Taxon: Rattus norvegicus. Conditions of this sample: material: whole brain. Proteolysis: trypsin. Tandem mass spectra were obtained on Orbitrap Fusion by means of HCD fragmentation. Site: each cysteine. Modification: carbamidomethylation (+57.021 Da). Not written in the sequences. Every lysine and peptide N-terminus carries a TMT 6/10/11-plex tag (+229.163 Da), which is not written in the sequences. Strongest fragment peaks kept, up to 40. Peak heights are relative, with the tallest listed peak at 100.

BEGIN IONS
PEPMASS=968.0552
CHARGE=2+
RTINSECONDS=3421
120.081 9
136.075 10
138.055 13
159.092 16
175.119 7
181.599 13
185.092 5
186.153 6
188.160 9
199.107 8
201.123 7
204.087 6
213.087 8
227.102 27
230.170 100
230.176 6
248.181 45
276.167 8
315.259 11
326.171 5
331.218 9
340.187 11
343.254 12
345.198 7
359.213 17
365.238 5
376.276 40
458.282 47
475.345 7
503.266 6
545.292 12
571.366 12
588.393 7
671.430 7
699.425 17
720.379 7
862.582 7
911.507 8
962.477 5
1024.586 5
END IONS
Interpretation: LDLQPDLYCLVK [high, 99%]
Calculated monoisotopic mass: 1934.0953 Da
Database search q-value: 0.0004
Source protein: Sacsin (Sacs, D4A1D3)
Position in protein: 2978-2989
Measured neutral mass: 1934.096 Da
Interpreted peaks:
y1 376.276
y2 475.345
b1 343.254
b2 458.282
b3 571.366
b4 699.425
b6 911.507
b7 1024.586
a1 315.259
a4 671.430
int PDL 326.171
imm(Y) 136.075
whole tag 230.170